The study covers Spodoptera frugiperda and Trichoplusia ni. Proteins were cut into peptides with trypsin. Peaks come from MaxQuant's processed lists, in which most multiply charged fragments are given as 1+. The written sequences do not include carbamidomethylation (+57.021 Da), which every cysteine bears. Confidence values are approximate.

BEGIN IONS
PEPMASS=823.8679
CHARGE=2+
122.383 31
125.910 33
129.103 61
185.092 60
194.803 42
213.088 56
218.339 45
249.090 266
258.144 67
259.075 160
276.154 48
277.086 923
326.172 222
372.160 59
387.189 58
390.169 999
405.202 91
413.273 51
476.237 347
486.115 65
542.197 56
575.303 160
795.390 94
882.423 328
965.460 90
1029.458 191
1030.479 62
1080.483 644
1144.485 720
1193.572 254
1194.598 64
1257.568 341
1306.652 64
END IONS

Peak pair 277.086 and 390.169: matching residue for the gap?
It works out to 113.083, which fits leucine or isoleucine (L/I) (residue mass 113.084).

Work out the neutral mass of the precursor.
In daltons, 1645.721, from (m/z − 1.00728) × 2.

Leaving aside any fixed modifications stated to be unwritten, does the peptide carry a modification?
Modified: yes (oxidation on M1 and oxidation on M6).

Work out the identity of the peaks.
m/z 276.15: y2 +EK
m/z 405.20: y3 +E
m/z 476.24: y4 +A
m/z 575.30: y5 +V
m/z 795.39: y7 +GY
m/z 882.42: y8 +S
m/z 1029.46: y9 +M(+15.99)
m/z 1144.49: y10 +D
m/z 1257.57: y11 +I
m/z 277.09: b2 +M(+15.99)E
m/z 390.17: b3 +L
m/z 129.10: y1-18
m/z 258.14: y2-18
m/z 387.19: y3-18
m/z 965.46: y9-64
m/z 1080.48: y10-64
m/z 1193.57: y11-64
m/z 1306.65: y12-64
m/z 213.09: b2-64
m/z 259.08: b2-18
m/z 326.17: b3-64
m/z 372.16: b3-18
m/z 249.09: a2

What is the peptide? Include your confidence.
M(+15.99)ELIDM(+15.99)SGYVAEEK
P(correct): 0.99